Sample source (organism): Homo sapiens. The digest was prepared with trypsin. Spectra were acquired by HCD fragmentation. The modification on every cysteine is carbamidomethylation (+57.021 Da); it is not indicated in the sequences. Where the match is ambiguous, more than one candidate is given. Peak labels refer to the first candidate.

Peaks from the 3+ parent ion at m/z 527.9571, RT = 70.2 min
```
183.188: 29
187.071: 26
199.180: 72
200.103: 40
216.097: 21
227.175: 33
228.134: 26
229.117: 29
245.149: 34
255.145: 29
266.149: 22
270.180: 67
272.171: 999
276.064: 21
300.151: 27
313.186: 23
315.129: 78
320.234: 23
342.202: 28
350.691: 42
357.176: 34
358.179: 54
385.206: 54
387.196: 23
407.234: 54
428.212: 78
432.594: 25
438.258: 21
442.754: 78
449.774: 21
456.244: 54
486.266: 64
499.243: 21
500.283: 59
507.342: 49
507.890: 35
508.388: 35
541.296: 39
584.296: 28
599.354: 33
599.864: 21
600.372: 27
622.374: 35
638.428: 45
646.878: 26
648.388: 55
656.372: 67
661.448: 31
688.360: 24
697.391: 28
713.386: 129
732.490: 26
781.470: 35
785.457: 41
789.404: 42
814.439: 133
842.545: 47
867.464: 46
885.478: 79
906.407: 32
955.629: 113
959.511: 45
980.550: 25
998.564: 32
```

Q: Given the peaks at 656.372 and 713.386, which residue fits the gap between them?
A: Observed 57.014, residue mass 57.021, matched to glycine (G).

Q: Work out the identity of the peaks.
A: 272.17 (y2+ +PR), 387.20 (y3+ +D), 486.27 (y4+ +V), 599.35 (y5+ +I), 656.37 (y6+ +G), 713.39 (y7+ +G), 814.44 (y8+ +T), 885.48 (y9+ +A), 998.56 (y10+ +L), 270.18 (b2+ +(carb)-LL), 385.21 (b3+ +D), 456.24 (b4+ +A), 584.30 (b5+ +Q), 697.39 (b6+ +L), 255.15 (y2-NH3+), 867.46 (y9-H2O+), 980.55 (y10-H2O+), 187.07 (internal DA), 200.10 (internal AQ), 216.10 (internal TGG), 228.13 (internal GGI), 229.12 (internal LD), 313.19 (internal AQL), 315.13 (internal DAQ), 428.21 (internal LDAQ)

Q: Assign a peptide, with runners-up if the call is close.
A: (carb)-LLDAQLATGGIVDPR
Est. probability: 99%